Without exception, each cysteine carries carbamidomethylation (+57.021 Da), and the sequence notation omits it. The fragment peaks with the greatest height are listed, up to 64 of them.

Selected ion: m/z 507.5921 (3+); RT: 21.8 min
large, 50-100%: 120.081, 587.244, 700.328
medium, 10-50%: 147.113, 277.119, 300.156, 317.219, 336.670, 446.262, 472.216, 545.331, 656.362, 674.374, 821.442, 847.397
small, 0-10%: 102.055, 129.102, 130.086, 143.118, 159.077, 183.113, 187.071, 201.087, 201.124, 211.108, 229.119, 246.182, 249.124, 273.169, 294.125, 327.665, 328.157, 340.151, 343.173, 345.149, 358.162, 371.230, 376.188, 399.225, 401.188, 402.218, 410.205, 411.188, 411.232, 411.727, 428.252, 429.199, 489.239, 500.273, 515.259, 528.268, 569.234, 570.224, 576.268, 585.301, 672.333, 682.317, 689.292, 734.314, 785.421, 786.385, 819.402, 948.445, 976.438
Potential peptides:
  DAREDIFEVEAVK | 99%
Modifications: none | Theoretical neutral mass: 1519.7518 Da | Precursor mass error: +1.7 ppm | Backbone bonds with an ion: 11 of 12 | Protein: Probable DNA replication complex GINS protein PSF2 (psf-2, O62193) | Location: 102-114 | Organism: Caenorhabditis elegans | Observed mass: 1519.754 Da
Fragment ions: 102.055: imm. E, 120.081: imm. F, 129.102: y1-H2O, 130.086: y1-NH3, 147.113: y1, 159.077: a2, 187.071: b2, 201.087: int(EA), 201.124: int(DI-CO), 229.119: int(DI), 246.182: y2, 249.124: int(FE-CO), 273.169: y5 2+, 277.119: int(FE), 294.125: b5 2+, 300.156: int(VEA), 317.219: y3, 340.151: int(EDI-H2O), 343.173: b3, 358.162: int(EDI), 376.188: int(DIF), 399.225: int(VEAV), 402.218: y7-H2O 2+, 428.252: y4-H2O, 429.199: int(EVEA), 446.262: y4, 472.216: b4, 545.331: y5, 569.234: b5-H2O, 587.244: b5, 656.362: y6-H2O, 672.333: a6, 674.374: y6, 682.317: b6-H2O, 700.328: b6, 819.402: a7, 821.442: y7, 847.397: b7, 948.445: a8, 976.438: b8

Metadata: Organism(s): Caenorhabditis elegans. Protease: trypsin. Instrument used: Q Exactive.